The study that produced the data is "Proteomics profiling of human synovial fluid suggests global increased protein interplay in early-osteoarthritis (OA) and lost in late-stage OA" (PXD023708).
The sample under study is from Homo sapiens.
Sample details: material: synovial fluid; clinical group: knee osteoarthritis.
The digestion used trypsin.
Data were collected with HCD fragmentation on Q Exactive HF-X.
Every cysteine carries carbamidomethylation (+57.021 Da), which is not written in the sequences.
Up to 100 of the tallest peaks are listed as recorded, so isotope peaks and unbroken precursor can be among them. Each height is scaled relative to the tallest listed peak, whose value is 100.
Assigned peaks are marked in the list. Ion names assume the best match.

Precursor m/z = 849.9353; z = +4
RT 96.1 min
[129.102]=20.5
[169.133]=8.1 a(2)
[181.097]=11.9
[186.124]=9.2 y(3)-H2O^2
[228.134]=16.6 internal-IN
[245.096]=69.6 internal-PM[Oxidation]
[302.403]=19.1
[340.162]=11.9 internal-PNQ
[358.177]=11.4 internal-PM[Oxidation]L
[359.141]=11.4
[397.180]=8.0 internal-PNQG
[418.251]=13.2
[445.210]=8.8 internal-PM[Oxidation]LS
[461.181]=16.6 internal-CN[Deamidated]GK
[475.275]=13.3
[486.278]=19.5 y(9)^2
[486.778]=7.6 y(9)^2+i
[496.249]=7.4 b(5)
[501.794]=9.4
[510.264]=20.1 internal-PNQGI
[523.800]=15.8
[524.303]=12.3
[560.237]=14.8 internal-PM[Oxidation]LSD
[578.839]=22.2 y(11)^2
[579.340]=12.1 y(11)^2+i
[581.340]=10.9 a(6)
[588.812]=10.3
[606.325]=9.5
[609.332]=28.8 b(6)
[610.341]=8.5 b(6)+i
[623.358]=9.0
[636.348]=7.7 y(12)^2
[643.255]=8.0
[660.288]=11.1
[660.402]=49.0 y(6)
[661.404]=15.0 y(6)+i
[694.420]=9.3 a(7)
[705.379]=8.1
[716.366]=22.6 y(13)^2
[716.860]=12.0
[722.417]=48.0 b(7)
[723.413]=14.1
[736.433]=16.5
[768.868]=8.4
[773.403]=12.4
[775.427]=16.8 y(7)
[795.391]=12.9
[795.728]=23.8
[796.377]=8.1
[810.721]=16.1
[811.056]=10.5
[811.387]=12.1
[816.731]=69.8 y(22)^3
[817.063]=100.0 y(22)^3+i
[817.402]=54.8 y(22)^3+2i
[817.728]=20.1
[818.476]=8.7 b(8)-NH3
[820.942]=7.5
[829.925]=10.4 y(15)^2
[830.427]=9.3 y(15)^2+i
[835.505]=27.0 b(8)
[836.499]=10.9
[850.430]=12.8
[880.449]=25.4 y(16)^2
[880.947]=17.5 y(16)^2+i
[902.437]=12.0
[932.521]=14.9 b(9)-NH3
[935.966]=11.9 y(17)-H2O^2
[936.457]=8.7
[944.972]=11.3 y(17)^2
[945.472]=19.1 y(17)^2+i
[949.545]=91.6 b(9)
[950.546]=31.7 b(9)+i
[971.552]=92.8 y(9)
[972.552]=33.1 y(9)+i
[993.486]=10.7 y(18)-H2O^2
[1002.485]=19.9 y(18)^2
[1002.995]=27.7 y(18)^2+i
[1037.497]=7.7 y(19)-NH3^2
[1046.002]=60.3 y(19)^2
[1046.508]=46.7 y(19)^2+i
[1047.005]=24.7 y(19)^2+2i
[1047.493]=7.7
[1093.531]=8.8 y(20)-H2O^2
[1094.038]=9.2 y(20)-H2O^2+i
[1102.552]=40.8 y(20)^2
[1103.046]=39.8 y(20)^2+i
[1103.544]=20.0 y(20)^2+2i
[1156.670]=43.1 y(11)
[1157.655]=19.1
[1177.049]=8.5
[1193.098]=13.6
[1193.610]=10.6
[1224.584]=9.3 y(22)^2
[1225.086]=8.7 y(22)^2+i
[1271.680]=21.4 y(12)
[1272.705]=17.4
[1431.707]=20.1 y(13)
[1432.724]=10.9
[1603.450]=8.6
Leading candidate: VPNQGIIINPM[Oxidation]LSDETNICN[Deamidated]GKPVDGLTTLR, high, 95%
Mods: oxidation on M11 and deamidation on N20 | Monoisotopic mass: 3395.7065 Da | Precursor error: +1.6 ppm | Intensity explained: 75% | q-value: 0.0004 | Organism: Homo sapiens | Precursor neutral mass: 3395.712 Da